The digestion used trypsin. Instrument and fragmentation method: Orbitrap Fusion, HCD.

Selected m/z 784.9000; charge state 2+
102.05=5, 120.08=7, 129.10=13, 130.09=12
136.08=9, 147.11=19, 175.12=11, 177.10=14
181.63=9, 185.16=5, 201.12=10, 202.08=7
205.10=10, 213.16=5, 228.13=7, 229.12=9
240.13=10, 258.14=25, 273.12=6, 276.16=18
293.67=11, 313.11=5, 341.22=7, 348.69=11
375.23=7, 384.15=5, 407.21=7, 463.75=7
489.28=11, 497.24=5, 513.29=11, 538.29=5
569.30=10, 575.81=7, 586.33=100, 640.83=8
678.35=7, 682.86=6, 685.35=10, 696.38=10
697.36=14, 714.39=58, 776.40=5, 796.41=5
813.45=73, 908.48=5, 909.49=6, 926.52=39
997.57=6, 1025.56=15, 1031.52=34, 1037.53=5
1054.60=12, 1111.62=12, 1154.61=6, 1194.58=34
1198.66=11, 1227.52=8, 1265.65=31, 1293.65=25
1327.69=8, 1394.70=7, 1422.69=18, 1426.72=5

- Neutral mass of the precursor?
  Take the m/z, subtract 1.00728, multiply what remains by 2, and you get 1567.785 Da.

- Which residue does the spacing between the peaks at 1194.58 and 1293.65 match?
  The observed gap, 99.07, agrees with the residue mass of valine (V), 99.07.

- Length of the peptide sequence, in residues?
  Residues: 13.

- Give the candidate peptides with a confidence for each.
  GFVDLLRDDYVEK
Posterior probability: 99%

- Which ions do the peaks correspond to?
  147.11: y(1), 276.16: y(2), 375.23: y(3), 538.29: y(4), 1037.53: y(8), 575.81: y(9)++, 1265.65: y(10), 682.86: y(11)++, 205.10: b(2), 1031.52: b(9), 1194.58: b(10), 1293.65: b(11), 1422.69: b(12), 129.10: y(1)-H2O, 130.09: y(1)-NH3, 258.14: y(2)-H2O, 177.10: a(2), 1394.70: a(12), 776.40: precursor-NH3++, 102.05: imm(E), 120.08: imm(F), 136.08: imm(Y)

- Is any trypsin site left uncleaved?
  Missed sites: 1, after R7.

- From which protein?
  Ribulose bisphosphate carboxylase large chain (rbcL, O03042), residues 344 to 356.

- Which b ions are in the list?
  b2, b9, b10, b11 and b12.